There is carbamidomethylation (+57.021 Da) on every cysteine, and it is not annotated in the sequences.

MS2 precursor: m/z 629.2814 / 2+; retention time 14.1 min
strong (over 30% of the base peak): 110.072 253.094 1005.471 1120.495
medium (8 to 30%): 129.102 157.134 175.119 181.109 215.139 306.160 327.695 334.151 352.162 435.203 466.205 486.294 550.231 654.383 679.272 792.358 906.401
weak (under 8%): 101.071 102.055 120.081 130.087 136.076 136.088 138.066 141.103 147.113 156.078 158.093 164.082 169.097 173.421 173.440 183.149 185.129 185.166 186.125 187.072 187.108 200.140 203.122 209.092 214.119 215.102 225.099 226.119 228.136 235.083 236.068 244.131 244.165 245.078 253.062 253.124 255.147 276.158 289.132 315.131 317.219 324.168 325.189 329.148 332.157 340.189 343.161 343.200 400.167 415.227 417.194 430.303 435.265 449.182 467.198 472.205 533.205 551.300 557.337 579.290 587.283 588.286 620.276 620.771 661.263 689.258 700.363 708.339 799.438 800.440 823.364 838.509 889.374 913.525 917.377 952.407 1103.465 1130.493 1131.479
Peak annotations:
| m/z | ion |
|---|---|
| 110.072 | H immonium |
| 253.094 | b2 |
| 1005.471 | y8 |
| 1120.495 | y9 |
| 906.401 | y7 |
| 435.203 | y3 |
| 306.160 | y2 |
| 334.151 | b3-H2O |
| 175.119 | y1 |
| 679.272 | y5 |
| 792.358 | y6 |
| 352.162 | b3 |
| 466.205 | b4 |
| 550.231 | y4 |
| 187.108 | internal DV-CO |
| 620.771 | parent-NH3 2+ |
| 889.374 | y7-NH3 |
| 235.083 | b2-H2O |
| 579.290 | b5 |
| 214.119 | internal VN |
| 620.276 | parent-H2O 2+ |
| 215.102 | internal DV |
| 225.099 | a2 |
| 289.132 | y2-NH3 |
| 158.093 | y1-NH3 |
| 329.148 | internal DVN |
| 823.364 | b7 |
| 228.136 | internal NI |
| 200.140 | internal NI-CO |
| 186.125 | internal VN-CO |
| 245.078 | internal ED |
| 324.168 | a3 |
| 449.182 | b4-NH3 |
| 952.407 | b8 |
| 708.339 | b6 |
| 1103.465 | y9-NH3 |
| 533.205 | y4-NH3 |
| 417.194 | y3-H2O |
| 661.263 | y5-H2O |
| 102.055 | E immonium |
| 472.205 | internal NIED |
Best match: HDVNIEDEMR (0.99)
Chemical formula: C50H80N16O20S; Calculated monoisotopic mass: 1256.5456 Da; Cleavages seen: 9 of 9; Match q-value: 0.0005; Neutral mass: 1256.548 Da

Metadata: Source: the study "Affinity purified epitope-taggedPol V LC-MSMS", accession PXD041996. Taxonomy: Arabidopsis thaliana. The sample: strain: T87 cell line; material: cultured cells; genotype: stably expressing 3xFLAG-10xHis-NRPE1 and GFP; extract: anti-FLAG affinity purified Pol V complex; medium: JPL3 medium. Peptides were produced with trypsin as the protease. Acquired on Q Exactive with HCD.